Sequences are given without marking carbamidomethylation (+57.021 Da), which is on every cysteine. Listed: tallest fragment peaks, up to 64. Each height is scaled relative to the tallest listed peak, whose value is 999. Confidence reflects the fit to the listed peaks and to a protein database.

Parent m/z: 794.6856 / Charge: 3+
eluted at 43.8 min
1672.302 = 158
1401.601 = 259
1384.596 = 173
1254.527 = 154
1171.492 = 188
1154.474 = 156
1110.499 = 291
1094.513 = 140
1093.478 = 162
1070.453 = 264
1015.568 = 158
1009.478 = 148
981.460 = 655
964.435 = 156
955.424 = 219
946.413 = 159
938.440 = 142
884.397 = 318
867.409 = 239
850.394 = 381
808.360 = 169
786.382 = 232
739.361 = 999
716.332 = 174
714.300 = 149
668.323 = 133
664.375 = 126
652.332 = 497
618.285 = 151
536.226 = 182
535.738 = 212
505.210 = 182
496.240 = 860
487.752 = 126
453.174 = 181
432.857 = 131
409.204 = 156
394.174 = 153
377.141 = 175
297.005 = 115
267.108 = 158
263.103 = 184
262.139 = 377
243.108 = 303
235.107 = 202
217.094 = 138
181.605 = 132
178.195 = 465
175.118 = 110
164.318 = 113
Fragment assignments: 262.139 -> y2, 409.204 -> y3, 496.240 -> y4, 652.332 -> y6, 739.361 -> y7, 867.409 -> y8, 981.460 -> y9, 1110.499 -> y10, 263.103 -> b2, 377.141 -> b3, 505.210 -> b4, 618.285 -> b5, 884.397 -> b7, 955.424 -> b8, 1070.453 -> b9, 535.738 -> b9++, 1171.492 -> b10, 1401.601 -> b12, 850.394 -> y8-NH3, 964.435 -> y9-NH3, 1093.478 -> y10-NH3, 1154.474 -> b10-NH3, 1254.527 -> b11-H2O, 235.107 -> a2, 243.108 -> internal NQ, 267.108 -> internal HE, 453.174 -> internal HEAD
Potential peptides:
#1 FDNQIHEADTTENQSGVSFDK (0.99)
Modifications: none; Precursor error: -2.4 ppm; Protein: Sodium/potassium-transporting ATPase subunit alpha-1 (ATP1A1, P05023); Precursor neutral mass: 2381.035 Da; Termini: one end was not made by the enzyme; Residues the ladder does not order: F1-D2, H6-E7, G16-V17, D20-K21

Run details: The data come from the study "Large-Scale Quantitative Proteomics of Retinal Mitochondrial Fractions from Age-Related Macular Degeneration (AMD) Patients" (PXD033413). This sample is of Homo sapiens origin. Proteins were digested with trypsin. Which instrument? Orbitrap Fusion Lumos.